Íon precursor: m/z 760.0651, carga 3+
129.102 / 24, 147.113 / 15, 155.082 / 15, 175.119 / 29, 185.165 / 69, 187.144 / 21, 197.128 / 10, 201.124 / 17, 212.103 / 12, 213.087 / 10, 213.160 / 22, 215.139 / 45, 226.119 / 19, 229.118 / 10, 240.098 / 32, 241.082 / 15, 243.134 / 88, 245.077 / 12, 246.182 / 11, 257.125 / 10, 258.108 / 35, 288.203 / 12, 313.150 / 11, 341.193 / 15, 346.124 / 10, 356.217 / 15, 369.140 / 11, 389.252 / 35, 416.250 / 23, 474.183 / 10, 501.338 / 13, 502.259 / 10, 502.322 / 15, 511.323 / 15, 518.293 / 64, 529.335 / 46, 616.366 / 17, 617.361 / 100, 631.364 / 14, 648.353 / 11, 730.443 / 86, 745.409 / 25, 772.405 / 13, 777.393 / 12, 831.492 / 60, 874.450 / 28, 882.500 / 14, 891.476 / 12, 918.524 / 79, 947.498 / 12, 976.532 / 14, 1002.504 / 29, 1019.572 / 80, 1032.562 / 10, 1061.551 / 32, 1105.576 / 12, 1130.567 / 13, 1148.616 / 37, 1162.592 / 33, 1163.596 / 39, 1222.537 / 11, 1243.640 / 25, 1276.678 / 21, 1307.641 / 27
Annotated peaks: y1 +R at 175.119; y2 +I at 288.203; y3 +T at 389.252; y4 +E at 518.293; y5 +V at 617.361; y6 +L at 730.443; y7 +T at 831.492; y8 +S at 918.524; y9 +T at 1019.572; y10 +E at 1148.616; y11 +Q at 1276.678; b4 at 416.250; b5 +L at 529.335; b6 +S at 616.366; b7 +E at 745.409; b8 +E at 874.450; b9 +Q at 1002.504; b10 +Q at 1130.567; b5-18 at 511.323; a5 at 501.338; LV-28 internal at 185.165; TL-28 internal at 187.144; TL-18 internal at 197.128; SL internal at 201.124; LV internal at 213.160; TL internal at 215.139; VE internal at 229.118; EQ-18 internal at 240.098; QQ internal at 257.125; EQ internal at 258.108; SEE internal at 346.124; SEEQ internal at 474.183
Proposed sequence: KSSLLSEEQQETSTLVETIR - 99%
Mods: none; Share of listed intensity explained: 65%; Cleavages seen: 16 of 19; Source protein: DENN domain-containing protein 4C (DENND4C, Q5VZ89); Taxon: Homo sapiens; Observed mass: 2277.173 Da

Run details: Source species: Homo sapiens. Conditions of this sample: clinical group: histologically normal; time: adult; material: testis; extract: basic reversed-phase peptide fractionation; method: basic reversed-phase fractionation, LTQ Orbitrap Elite; fraction: 04. Proteins were subjected to digestion with trypsin. Note that fragmentation was by HCD.